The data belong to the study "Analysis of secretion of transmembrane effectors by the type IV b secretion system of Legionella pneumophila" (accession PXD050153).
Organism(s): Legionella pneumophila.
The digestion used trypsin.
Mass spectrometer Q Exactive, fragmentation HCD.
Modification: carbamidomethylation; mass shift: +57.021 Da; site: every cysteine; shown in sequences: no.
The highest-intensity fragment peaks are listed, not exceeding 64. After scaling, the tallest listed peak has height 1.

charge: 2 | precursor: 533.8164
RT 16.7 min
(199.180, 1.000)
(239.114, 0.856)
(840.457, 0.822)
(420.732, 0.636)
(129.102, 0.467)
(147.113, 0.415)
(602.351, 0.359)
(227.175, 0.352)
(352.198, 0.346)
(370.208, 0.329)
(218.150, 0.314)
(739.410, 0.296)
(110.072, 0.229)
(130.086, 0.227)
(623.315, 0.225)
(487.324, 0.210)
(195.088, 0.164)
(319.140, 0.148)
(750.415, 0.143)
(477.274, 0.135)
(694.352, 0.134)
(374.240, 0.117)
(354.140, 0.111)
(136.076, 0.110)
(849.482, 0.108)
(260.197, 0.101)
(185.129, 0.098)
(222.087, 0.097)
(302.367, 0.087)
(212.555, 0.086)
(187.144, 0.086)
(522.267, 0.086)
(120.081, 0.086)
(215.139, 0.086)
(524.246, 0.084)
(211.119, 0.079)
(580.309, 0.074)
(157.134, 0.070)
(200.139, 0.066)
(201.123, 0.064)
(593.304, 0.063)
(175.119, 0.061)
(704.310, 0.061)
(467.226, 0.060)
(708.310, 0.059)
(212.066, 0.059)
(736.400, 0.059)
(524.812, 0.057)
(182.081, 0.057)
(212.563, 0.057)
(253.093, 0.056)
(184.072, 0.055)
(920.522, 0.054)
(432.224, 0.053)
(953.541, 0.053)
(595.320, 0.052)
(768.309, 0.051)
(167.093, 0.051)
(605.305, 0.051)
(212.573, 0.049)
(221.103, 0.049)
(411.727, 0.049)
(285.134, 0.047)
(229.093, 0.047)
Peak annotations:
y1 147.113
y2 218.150
y4 374.240
y5 487.324
y6 602.351
y7 739.410
y7(2+) 370.208
y8 840.457
y8(2+) 420.732
y9 953.541
y9(2+) 477.274
b2 227.175
b5 580.309
b7 750.415
b8 849.482
b9 920.522
y1-H2O 129.102
y1-NH3 130.086
y2-H2O 200.139
y2-NH3 201.123
y8-H2O(2+) 411.727
a2 199.180
p-H2O(2+) 524.812
int(IT-CO) 187.144
int(TH-CO) 211.119
int(IT) 215.139
int(TH-H2O) 221.103
int(TH) 239.114
int(HD) 253.093
int(ITH) 352.198
int(THD) 354.140
int(ITHD) 467.226
imm H 110.072
Peptide candidates: {"LITHDLGVAK": "99%"}
Modified residues: none | Formula: C48H83N13O14 | Calculated monoisotopic mass: 1065.6182 Da | Intensity explained: 77% | Bond coverage: 9 of 9 | Observed mass: 1065.618 Da